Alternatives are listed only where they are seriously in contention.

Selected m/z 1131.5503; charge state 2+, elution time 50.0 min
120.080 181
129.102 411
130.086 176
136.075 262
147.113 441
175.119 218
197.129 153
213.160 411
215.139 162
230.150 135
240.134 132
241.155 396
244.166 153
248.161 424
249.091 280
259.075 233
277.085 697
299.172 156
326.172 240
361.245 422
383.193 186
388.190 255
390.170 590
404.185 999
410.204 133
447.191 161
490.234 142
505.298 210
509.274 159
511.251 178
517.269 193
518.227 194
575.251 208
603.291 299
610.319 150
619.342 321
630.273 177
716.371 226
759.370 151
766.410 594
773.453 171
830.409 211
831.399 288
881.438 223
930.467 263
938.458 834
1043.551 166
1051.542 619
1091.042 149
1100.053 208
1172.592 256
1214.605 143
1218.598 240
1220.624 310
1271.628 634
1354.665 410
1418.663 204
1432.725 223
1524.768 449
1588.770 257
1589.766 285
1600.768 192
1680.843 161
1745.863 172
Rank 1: M[Oxidation]ELGAGVGLM[Oxidation]GYLGDFNGSLTK (highly likely)
Chemical formula: C98H156N24O33S2
Theoretical neutral mass: 2261.0708 Da
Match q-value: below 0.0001
Neutral mass: 2261.086 Da
Residues whose order the peaks leave open: M1-E2, G8-L9, G18-S19
Assignments: 120.080 is immonium F | 129.102 is y1-H2O | 130.086 is y1-NH3 | 136.075 is immonium Y | 147.113 is y1 | 197.129 is internal LT-H2O | 215.139 is internal LT | 230.150 is y2-H2O | 248.161 is y2 | 249.091 is a2 | 259.075 is b2-H2O | 277.085 is b2 | 299.172 is internal LGAG | 326.172 is b3-CH4SO | 361.245 is y3 | 383.193 is b4-CH4SO | 390.170 is b3 | 447.191 is b4 | 490.234 is a5 | 505.298 is y5 | 511.251 is b6-CH4SO | 518.227 is b5 | 575.251 is b6 | 610.319 is b7-CH4SO | 619.342 is y6 | 766.410 is y7 | 881.438 is y8 | 938.458 is y9 | 1051.542 is y10 | 1214.605 is y11 | 1271.628 is y12 | 1354.665 is y13-CH4SO | 1418.663 is y13 | 1524.768 is y15-CH4SO | 1588.770 is y15 | 1589.766 is y15+i

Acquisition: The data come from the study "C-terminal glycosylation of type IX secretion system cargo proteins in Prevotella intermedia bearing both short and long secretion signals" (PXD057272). Sample origin: Prevotella intermedia ATCC 25611 = DSM 20706. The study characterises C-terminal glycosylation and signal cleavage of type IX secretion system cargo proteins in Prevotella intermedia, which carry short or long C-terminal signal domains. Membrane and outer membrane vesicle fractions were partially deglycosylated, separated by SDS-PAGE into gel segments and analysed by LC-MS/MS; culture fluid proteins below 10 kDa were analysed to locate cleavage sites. Recorded for this sample: strain: ATCC 25611; medium: brain-heart infusion and tryptic soy broth with hemin, vitamin K and cysteine; time: 24 h growth. Proteolysis was carried out with trypsin. The peptides were measured on Orbitrap Fusion Lumos.